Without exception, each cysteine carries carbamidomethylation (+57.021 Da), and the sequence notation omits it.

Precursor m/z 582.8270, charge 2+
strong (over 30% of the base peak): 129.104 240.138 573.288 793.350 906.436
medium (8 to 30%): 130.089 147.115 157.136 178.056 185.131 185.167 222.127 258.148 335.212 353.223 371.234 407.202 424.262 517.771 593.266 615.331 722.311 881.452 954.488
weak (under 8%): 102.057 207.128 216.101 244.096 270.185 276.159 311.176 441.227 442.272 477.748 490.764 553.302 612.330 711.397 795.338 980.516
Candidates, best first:
1. ALVSAAEM(+15.99)TKK, probability 99%
PTMs: oxidation on M8 | Chemical formula: C49H89N13O17S | Calculated mass: 1163.6220 Da | Mass error: +15.0 ppm | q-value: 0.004 | Protein: Class II fructose-bisphosphate aldolase (RAK27_14945, A0AAW9KCY8) | Taxon: Carnobacterium maltaromaticum | Observed mass: 1163.639 Da | Stretches of unproven order: A1-L2, A6-K10
Matched peaks:
129.104  y1-H2O
240.138  int(VSA-H2O)
371.234  b4
353.223  b4-H2O
258.148  int(VSA)
147.115  y1
185.131  b2
881.452  y8
157.136  a2
130.089  y1-NH3
424.262  b5-H2O
490.764  y9^2
102.057  immonium E
980.516  y9
442.272  b5
441.227  y8^2

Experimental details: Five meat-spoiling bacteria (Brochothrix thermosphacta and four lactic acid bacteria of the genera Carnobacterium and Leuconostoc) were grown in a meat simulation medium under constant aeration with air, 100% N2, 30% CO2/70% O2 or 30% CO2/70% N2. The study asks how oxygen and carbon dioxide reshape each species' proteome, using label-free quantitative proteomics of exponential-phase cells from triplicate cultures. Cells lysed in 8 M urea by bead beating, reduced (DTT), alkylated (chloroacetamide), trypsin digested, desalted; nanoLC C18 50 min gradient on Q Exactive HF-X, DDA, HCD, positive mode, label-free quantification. Conditions of this sample: material: bacterial cells; medium: meat simulation medium; time: exponential growth phase. Enzyme used for proteolysis: trypsin. Note that the data were acquired on Q Exactive HF-X with HCD fragmentation.